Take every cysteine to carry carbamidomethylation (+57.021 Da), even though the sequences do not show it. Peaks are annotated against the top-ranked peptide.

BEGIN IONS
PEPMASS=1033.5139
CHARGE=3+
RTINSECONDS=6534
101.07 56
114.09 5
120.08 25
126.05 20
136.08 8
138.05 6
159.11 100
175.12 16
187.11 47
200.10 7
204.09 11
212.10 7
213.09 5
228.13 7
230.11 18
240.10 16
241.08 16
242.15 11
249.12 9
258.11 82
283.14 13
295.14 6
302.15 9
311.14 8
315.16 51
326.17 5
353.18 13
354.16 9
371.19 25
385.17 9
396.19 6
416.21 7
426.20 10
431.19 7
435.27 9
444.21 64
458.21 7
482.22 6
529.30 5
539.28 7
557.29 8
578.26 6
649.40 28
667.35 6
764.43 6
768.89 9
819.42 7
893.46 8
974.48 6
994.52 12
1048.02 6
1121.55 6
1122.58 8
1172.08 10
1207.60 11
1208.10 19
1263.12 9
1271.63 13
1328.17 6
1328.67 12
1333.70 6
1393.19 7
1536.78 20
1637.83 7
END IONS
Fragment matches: a_2 = 159.11, internal QE = 258.11, b_4 = 444.21, imm Q = 101.07, b_3 = 315.16, b_2 = 187.11, y_5 = 649.40, imm F = 120.08, internal QEI = 371.19, y_11 = 1536.78, y_18++ isotope = 1208.10, internal QE-CO = 230.11, y_1 = 175.12, internal QE-H2O = 240.10, internal FY-CO = 283.14, internal QEI-H2O = 353.18, y_19++ = 1271.63, y_20++ isotope = 1328.67, y_8 = 994.52, internal IQ = 242.15, y_18++ = 1207.60, b_4-H2O = 426.20, y_17++ = 1172.08, y_19-NH3++ = 1263.12, internal TF = 249.12, y_3 = 435.27, y_11++ = 768.89, y_7 = 893.46, b_5 = 557.29, internal FY = 311.14, imm Y = 136.08, internal VQ = 228.13, internal QA = 200.10, y_12 = 1637.83, y_12++ = 819.42, a_4 = 416.21, b_5-H2O = 539.28, internal FFY = 458.21, y_15++ = 1048.02, y_20++ = 1328.17, y_16++ = 1121.55, y_14++ = 974.48, internal FF = 295.14, y_6 = 764.43, a_5 = 529.30
Proposed sequence: SVQEIQATFFYFTPN(hexnac)KTEDTIFLR, good
Mods: an N-acetylhexosamine on N15
Precursor error: -2.8 ppm
Backbone bonds with an ion: 17 of 23
Precursor neutral mass: 3097.520 Da
Order taken from the database: S1-V2, Y11-F12, P14-K16, T20-I21, F22-L23

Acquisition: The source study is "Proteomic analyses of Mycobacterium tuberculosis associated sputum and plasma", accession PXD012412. Organisms in this study: Mycobacterium tuberculosis and Homo sapiens. Conditions of this sample: extract: FASP tryptic digest. Peptides were generated by digestion with trypsin. MS instrument: Q Exactive | fragmentation: HCD.